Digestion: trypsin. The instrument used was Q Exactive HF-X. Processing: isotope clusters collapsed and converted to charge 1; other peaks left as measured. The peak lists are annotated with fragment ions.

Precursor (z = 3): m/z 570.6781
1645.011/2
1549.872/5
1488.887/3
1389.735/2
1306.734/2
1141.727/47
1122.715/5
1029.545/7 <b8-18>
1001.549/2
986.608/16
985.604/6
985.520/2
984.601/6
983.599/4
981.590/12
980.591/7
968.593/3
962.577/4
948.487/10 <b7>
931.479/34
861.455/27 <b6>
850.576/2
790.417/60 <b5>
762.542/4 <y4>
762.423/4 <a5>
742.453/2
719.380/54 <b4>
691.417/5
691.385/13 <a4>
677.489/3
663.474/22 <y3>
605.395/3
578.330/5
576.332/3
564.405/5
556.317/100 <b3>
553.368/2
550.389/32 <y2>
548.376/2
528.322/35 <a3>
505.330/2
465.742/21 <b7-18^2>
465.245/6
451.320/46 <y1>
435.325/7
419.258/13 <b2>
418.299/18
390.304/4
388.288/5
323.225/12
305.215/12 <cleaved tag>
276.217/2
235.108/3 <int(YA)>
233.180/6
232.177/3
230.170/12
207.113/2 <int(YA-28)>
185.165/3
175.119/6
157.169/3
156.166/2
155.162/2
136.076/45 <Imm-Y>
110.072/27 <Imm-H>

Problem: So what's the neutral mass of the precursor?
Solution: 1709.012 Da, where the mass equals 3 times (m/z − 1.00728).

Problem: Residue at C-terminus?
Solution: K (lysine).

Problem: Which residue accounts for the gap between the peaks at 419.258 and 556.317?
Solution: The residue matching the gap of 137.059 is histidine (H), residue mass 137.059.

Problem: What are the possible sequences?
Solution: {"[TMTpro]-GGHYAASVIVK[TMTpro]": 0.99}